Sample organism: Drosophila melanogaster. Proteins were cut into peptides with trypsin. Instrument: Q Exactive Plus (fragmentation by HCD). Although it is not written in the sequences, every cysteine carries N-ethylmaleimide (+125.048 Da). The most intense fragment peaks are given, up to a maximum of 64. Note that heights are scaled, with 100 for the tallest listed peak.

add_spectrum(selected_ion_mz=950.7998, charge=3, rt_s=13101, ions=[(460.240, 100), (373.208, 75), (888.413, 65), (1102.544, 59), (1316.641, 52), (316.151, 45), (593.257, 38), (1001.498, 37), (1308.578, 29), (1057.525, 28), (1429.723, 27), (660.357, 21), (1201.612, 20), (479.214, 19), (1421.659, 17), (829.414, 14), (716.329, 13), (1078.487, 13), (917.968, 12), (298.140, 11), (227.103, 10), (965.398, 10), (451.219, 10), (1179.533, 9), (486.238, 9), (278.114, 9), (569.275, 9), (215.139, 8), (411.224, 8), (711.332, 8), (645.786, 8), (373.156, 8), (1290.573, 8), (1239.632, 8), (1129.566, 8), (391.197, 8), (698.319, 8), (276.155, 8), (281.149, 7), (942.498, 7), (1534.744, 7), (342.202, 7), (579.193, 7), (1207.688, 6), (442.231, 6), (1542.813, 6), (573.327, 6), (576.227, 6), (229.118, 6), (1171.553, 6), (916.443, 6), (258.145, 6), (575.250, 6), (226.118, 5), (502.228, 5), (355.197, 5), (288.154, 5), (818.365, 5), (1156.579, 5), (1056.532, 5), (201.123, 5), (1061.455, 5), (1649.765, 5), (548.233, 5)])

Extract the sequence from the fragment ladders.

Neutral precursor mass: 2849.378 Da, from m/z 950.7998 at charge 3+.

Start at 19.018 (water plus a proton) and follow the y series from the C-terminus:
y2 276.155: +257.137 = maybe E + K, or R + T; order not shown
y3 373.208: +97.053 = P
y4 460.240: +87.032 = S
y5 573.327: +113.087 = L/I
y6 660.357: +87.030 = S
y7 888.413: +228.056 = C(+125.05)
y8 1001.498: +113.085 = L/I
y9 1102.544: +101.046 = T
y10 1201.612: +99.068 = V
y11 1316.641: +115.029 = D
y12 1429.723: +113.082 = L/I
y13 1542.813: +113.090 = L/I
Last y -> MH+ (whole peptide): 1307.57 = an unread stretch

The b series is read from the N-terminus and starts from a proton (1.007):
b(n) 316.151: +315.144 = an unread stretch
b(n) 479.214: +163.063 = Y
b(n) 593.257: +114.043 = N
b(n) 818.365: +225.108 = maybe P + Q; order not shown
b(n) 965.398: +147.033 = M(+15.99)
b(n) 1078.487: +113.089 = L/I
b(n) 1179.533: +101.046 = T
b(n) 1308.578: +129.045 = E
b(n) 1421.659: +113.081 = L/I
b(n) 1534.744: +113.085 = L/I
b(n) 1649.765: +115.021 = D

The steps fix <315.144>YN<225.108>M(+15.99)LTELLDVTLCSLSP<257.137>, where a mass stands for residues that they leave open. Any L could be I.

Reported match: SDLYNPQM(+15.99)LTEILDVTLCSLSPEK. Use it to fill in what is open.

Gap 315.144 -> SDL (315.143)
Gap 225.108 -> PQ (225.111)
Gap 257.137 -> EK (257.138)
Total: 2849.371 Da calculated, 2849.378 Da from the precursor.

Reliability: firm, 99%
Annotation:
| m/z | ion |
|---|---|
| 276.155 | y2 |
| 373.208 | y3 |
| 460.240 | y4 |
| 573.327 | y5 |
| 660.357 | y6 |
| 888.413 | y7 |
| 1001.498 | y8 |
| 1102.544 | y9 |
| 1201.612 | y10 |
| 1316.641 | y11 |
| 1429.723 | y12 |
| 1542.813 | y13 |
| 1129.566 | y19++ |
| 316.151 | b3 |
| 479.214 | b4 |
| 593.257 | b5 |
| 818.365 | b7 |
| 965.398 | b8 |
| 1078.487 | b9 |
| 1179.533 | b10 |
| 1308.578 | b11 |
| 1421.659 | b12 |
| 1534.744 | b13 |
| 1649.765 | b14 |
| 258.145 | y2-H2O |
| 355.197 | y3-H2O |
| 442.231 | y4-H2O |
| 298.140 | b3-H2O |
| 575.250 | b5-H2O |
| 576.227 | b5-NH3 |
| 1061.455 | b9-NH3 |
| 1290.573 | b11-H2O |
| 288.154 | a3 |
| 451.219 | a4 |
| 201.123 | VT internal |
| 215.139 | LT internal |
| 226.118 | PQ internal |
| 227.103 | PE internal |
| 229.118 | DL internal |
| 278.114 | YN internal |
| 342.202 | ILD internal |
| 373.156 | PQM(+15.99) internal |
| 391.197 | LYN internal |
| 486.238 | PQM(+15.99)L internal |
| 716.329 | PQM(+15.99)LTE internal |